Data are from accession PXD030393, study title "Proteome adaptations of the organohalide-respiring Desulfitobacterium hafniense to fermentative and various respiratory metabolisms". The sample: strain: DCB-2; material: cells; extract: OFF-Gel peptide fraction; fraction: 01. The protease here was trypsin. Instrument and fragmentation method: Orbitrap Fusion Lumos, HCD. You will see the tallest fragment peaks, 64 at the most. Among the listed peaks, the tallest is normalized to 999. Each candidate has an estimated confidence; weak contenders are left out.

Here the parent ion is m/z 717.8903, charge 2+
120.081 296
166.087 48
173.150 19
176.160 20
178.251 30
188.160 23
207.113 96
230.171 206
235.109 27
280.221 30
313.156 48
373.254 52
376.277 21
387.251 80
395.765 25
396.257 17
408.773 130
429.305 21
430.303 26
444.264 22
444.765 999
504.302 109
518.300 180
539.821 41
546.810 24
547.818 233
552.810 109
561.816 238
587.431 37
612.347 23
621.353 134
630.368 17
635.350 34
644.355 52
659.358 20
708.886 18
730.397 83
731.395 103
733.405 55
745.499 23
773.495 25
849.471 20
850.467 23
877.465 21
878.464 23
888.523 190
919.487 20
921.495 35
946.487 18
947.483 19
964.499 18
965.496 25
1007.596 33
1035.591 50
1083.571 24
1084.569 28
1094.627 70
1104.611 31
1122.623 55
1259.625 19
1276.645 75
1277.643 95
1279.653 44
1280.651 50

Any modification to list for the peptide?
Yes. Modification list: a TMT 6/10/11-plex tag on the N-terminus and a TMT 6/10/11-plex tag on K1.

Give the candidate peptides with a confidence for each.
  (+229.16)-K(+229.16)GEDFSFF, probability 99%

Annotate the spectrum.
imm F: 120.081
y1: 166.087
int. FS-CO: 207.113
whole tag: 230.171
int. FS: 235.109
y2: 313.156
b4²⁺: 444.765
b5²⁺: 518.300
b6-H2O²⁺: 552.810
b6²⁺: 561.816
b1: 587.431
b7²⁺: 635.350
parent-H2O²⁺: 708.886
a3: 745.499
b3: 773.495
b4: 888.523
a5: 1007.596
b5: 1035.591
a6: 1094.627
b6-H2O: 1104.611
b6: 1122.623